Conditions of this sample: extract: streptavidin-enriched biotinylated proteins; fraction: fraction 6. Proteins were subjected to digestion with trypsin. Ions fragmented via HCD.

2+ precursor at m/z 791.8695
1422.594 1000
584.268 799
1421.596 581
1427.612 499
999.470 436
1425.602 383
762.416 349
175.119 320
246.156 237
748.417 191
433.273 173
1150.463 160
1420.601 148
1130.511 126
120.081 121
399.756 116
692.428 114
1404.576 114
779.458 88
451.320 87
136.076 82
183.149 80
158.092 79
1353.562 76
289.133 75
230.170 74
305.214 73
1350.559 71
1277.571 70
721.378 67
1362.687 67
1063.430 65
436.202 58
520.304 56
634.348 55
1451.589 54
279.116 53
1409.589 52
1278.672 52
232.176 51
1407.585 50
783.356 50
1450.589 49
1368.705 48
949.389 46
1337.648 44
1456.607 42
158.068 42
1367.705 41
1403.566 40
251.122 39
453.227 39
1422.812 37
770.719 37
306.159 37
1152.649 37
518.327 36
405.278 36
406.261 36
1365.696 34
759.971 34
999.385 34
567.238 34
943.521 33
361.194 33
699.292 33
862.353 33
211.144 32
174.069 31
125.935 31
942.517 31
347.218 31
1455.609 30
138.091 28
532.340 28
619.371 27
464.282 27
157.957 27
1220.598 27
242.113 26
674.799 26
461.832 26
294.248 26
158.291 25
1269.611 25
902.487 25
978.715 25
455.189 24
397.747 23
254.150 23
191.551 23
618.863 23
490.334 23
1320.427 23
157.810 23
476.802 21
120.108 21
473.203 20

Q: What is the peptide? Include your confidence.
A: [TMTpro]-QSNSYDMFMR (99%)

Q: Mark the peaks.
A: 584.27 y4; 999.47 b6; 175.12 y1; 433.27 b1; 1150.46 y9; 1130.51 b7; 120.08 immonium F; 136.08 immonium Y; 158.09 y1-17; 289.13 y2-17; 305.21 whole tag; 1277.57 b8; 721.38 b4; 1063.43 y8; 436.20 y3-17; 520.30 b2; 634.35 b3; 783.36 prec-17^2+; 949.39 y7; 453.23 y3; 306.16 y2; 405.28 a1; 567.24 y4-17; 699.29 y5; 862.35 y6

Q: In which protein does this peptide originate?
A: Aspartate--tRNA ligase, cytoplasmic (Dars1, Q922B2), residues 412 to 421.

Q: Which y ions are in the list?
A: y1, y2, y3, y4, y5, y6, y7, y8 and y9.

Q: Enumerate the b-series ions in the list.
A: b1, b2, b3, b4, b6, b7 and b8.